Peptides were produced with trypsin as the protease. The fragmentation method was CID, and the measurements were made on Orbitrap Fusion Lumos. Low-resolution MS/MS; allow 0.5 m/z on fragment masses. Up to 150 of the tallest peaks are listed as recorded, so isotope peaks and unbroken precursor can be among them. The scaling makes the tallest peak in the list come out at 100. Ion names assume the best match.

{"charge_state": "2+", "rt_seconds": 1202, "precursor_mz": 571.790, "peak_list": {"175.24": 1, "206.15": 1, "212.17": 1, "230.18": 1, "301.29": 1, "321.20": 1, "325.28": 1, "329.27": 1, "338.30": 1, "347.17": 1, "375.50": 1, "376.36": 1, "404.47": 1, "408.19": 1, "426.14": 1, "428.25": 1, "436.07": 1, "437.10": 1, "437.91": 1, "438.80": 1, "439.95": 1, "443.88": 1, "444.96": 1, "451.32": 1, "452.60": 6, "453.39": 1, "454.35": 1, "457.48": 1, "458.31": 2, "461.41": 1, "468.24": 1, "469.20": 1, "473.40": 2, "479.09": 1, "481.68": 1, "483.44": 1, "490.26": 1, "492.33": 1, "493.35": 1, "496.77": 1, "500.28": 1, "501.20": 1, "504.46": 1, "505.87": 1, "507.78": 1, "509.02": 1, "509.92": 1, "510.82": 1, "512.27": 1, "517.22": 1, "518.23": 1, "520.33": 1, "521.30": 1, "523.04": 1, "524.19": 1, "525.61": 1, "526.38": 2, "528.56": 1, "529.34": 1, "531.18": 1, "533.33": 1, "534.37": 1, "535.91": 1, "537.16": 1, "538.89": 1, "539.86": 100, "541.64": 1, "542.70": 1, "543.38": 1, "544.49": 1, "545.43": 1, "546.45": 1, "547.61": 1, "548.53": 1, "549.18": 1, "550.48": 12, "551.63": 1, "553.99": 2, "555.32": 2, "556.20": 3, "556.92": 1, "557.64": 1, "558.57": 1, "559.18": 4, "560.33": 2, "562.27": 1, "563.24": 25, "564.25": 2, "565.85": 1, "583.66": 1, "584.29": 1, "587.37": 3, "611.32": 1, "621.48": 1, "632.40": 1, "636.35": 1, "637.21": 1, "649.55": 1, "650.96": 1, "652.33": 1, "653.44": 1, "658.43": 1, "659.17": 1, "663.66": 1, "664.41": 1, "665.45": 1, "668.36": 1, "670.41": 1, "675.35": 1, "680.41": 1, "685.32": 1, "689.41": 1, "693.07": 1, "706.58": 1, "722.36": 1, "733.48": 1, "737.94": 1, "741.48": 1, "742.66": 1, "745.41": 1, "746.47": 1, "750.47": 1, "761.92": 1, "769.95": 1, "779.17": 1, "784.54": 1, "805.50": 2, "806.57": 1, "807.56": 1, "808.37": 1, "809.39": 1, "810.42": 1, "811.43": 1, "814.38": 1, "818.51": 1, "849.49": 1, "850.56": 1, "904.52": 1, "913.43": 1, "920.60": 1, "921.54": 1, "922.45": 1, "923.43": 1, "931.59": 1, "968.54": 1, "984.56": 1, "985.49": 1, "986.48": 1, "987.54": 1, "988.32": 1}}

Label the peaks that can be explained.
556.20 = y4, 587.37 = b3 +[TMT6plex]-VEE

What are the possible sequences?
[TMT6plex]-VEEAM[Oxidation]YR
Confidence: firm

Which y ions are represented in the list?
y4.

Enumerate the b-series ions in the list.
b3.

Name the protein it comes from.
Queuine tRNA-ribosyltransferase catalytic subunit 1 (QTRT1, Q9BXR0), residues 171 to 177.